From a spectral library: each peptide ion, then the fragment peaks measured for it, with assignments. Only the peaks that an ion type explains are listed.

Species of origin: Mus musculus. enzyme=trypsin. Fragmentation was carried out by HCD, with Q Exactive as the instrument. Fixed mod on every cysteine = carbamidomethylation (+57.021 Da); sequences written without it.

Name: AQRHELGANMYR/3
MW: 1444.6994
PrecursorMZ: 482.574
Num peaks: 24
102.0558 35 imm(E)
104.0536 10 imm(M)
110.0719 39 imm(H)
136.0763 24 imm(Y)
175.1198 35 y1
247.1363 13 b4^2
311.6562 63 b5^2
321.1542 8 y2-NH3
338.1857 11 y2
339.1838 7 b3-NH3
368.1981 47 b6^2
396.7113 36 b7^2
432.2275 14 b8^2
469.2216 11 y3
476.5697 13 p-H2O^3
476.9024 13 p-NH3^3
489.2495 9 b9^2
493.2639 36 b4
583.2669 33 y4
622.3101 33 b5
623.8082 16 y10^2
654.3015 8 y5
711.3262 100 y6
824.4091 32 y7
Probability correct: 0.99

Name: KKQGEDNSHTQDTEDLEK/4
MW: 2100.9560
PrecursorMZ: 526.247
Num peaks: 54
147.1131 54 y1
201.1237 14 DL-CO internal
225.0989 8 SH internal
227.0665 8 ED-H2O internal
229.1188 9 DL internal
230.1137 11 TQ internal
240.1706 15 b2-NH3
245.0771 10 ED internal
258.1454 46 y2-H2O
276.1561 41 y2
335.1642 13 b6-NH3^2
358.1605 9 EDL internal
368.2296 9 b3-NH3
375.8489 14 b10^3
389.2399 58 y3
456.8774 27 b12^3
490.5605 8 b13^3
504.2713 85 y4
512.7448 27 b9^2
521.7454 30 p-H2O^4
521.9914 100 p-NH3^4
522.2420 91 p-NH3^4 isotope
554.2612 11 b10-H2O^2
554.7596 17 b10-NH3^2
563.2688 17 b10^2
615.3008 24 y5-H2O
618.7872 12 b11-NH3^2
627.2987 11 b11^2
633.3110 73 y5
651.7927 10 y11^2
658.6292 12 y17^3
675.8051 11 b12-H2O^2
676.3002 41 b12-NH3^2
684.8102 37 b12^2
686.3428 7 b6
699.8115 8 y12-H2O^2
700.3054 9 y12-NH3^2
708.8185 21 y12^2
726.3302 20 b13-H2O^2
726.8250 26 b13-NH3^2
734.3585 43 y6
757.3259 10 y13-H2O^2
757.8234 11 y13-NH3^2
766.3307 24 y13^2
791.3463 10 b14-NH3^2
799.8577 11 b14^2
848.3670 18 b15-H2O^2
848.8602 38 b15-NH3^2
849.3790 75 y7
857.3704 46 b15^2
914.8860 8 y16-NH3^2
960.4186 18 y8-NH3
977.4423 12 y8
1078.5026 11 y9
Probability correct: 0.99